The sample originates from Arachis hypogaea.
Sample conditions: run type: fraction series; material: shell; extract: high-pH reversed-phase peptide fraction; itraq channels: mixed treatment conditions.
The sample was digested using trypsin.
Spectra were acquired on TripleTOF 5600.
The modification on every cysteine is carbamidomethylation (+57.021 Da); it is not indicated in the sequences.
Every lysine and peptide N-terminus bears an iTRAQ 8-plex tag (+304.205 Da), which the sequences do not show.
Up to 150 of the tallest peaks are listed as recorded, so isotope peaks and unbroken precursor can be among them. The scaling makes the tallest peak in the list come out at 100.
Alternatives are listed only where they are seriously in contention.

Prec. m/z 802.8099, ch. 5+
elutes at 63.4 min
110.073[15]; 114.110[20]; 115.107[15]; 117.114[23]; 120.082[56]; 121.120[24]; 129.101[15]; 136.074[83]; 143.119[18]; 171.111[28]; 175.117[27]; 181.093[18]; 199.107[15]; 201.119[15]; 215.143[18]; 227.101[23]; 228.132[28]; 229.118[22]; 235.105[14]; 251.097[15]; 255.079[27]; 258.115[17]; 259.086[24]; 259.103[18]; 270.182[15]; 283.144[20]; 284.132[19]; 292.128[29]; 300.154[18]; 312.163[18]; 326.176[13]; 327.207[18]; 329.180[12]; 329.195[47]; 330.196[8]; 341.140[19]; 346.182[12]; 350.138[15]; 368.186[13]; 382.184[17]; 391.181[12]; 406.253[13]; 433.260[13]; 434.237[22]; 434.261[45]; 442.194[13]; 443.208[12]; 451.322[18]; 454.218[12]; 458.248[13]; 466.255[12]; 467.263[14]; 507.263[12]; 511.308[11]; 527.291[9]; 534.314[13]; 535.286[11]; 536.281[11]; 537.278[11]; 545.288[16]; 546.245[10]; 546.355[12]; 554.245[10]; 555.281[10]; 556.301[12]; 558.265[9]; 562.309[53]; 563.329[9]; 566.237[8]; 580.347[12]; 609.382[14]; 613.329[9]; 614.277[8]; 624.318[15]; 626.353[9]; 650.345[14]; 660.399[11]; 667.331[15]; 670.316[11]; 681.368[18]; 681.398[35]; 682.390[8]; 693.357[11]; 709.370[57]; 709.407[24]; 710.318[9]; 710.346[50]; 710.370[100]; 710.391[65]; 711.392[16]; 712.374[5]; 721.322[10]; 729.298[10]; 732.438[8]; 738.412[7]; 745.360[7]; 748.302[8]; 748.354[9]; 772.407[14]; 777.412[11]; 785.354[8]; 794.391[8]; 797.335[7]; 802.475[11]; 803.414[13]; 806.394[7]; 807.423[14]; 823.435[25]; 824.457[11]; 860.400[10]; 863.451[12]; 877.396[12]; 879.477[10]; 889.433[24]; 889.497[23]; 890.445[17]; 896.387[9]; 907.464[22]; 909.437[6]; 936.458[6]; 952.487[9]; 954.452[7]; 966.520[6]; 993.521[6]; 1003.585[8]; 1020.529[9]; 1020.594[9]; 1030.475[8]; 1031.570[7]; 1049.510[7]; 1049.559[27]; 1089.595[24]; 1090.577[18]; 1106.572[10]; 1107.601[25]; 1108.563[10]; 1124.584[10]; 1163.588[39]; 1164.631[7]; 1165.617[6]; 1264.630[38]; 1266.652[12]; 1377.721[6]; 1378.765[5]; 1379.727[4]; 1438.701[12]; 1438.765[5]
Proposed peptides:
1. EQFPTLSYADFYQLAGVVAVEITGGPEIPFHPGR [90%]
Explained intensity: 41%
Backbone bonds with an ion: 17 of 33
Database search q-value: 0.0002
Residues the ladder does not order: P4-T5, L6-S7, Y8-A15, G16-E21, E27-I28, P32-G33
Peak labels: 110.07 [imm H], 114.11 [tag reporter], 115.11 [tag reporter], 117.11 [tag reporter], 121.12 [tag reporter], 136.07 [imm Y], 175.12 [y1], 228.13 [int. AGV], 270.18 [int. VVA], 300.15 [int. AVE], 312.16 [y3-NH3], 329.18 [int. ITGG], 329.20 [y3], 330.20 [y3+i], 382.18 [int. PFH], 406.25 [a1], 434.26 [b1], 466.26 [y4], 534.31 [a2], 545.29 [b2-NH3], 562.31 [b2], 613.33 [y5], 624.32 [y12-NH3²⁺], 681.40 [a3], 693.36 [y6-NH3], 709.37 [b3], 710.37 [y6], 745.36 [y14-NH3²⁺], 879.48 [y17-H2O²⁺], 907.46 [b5], 952.49 [y8], 966.52 [y19²⁺], 993.52 [y20-NH3²⁺], 1049.56 [y9], 1089.60 [b7-H2O], 1090.58 [b7-NH3], 1106.57 [y10], 1107.60 [b7], 1163.59 [y11], 1264.63 [y12], 1377.72 [y13], 1438.70 [b10-H2O]